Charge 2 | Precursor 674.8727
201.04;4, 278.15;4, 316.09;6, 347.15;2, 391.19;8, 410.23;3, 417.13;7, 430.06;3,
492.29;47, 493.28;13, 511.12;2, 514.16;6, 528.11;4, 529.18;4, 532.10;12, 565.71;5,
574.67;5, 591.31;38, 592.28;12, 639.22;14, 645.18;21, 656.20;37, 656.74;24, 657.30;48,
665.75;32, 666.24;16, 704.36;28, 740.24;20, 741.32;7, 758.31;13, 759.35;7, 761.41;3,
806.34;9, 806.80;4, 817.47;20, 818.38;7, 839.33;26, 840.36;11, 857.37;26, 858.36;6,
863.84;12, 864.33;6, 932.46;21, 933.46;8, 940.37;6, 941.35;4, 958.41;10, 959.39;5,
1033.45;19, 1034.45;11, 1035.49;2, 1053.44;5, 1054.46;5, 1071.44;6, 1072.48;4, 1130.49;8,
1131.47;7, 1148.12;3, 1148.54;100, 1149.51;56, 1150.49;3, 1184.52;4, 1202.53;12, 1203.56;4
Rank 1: SIDTDLIVTLMK
Reliability: secure, 99%
Calculated monoisotopic mass: 1347.7320 Da
Precursor mass error: -0.8 ppm
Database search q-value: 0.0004
Protein match: Putative ATP-dependent RNA helicase YLR419W (YLR419W, Q06698)
Protein's organism: Saccharomyces cerevisiae
Neutral mass: 1347.731 Da
Stretches of unproven order: S1-I2
Annotation:
y10	1148.54
y10 M+1	1149.51
y4	492.29
y5	591.31
parent-18(2+)	665.75
y6	704.36
b8	857.37
b8-18	839.33
b6	645.18
y8	932.46
b7-18	740.24
y7	817.47
y9	1033.45
b7	758.31
y4 M+1	493.28
b5	532.10
y5 M+1	592.28
b11	1202.53
y9 M+1	1034.45
b8-18 M+1	840.36
b9	958.41
y10-18	1130.49
y3	391.19
y8 M+1	933.46
b7 M+1	759.35
y7 M+1	818.38
b4	417.13
b3	316.09
b10	1071.44
b8 M+1	858.36
b5-18	514.16
b9-18	940.37
b10-17	1054.46
b10-18	1053.44
b9 M+1	959.39
y10(2+)	574.67
b11 M+1	1203.56
b2	201.04
y2	278.15
b10 M+1	1072.48
b11-18	1184.52
b9-18 M+1	941.35

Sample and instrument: Derived from Saccharomyces cerevisiae. Recorded for this sample: material: Rad3-protein A immunoprecipitate (TFIIH) from whole-cell extract; medium: CSM minus leucine; extract: IgG pull-down, TEV elution, trypsin digest. For digestion, trypsin was used. Acquisition instrument: Orbitrap Eclipse. The fragment scans are low resolution (about ±0.5 m/z).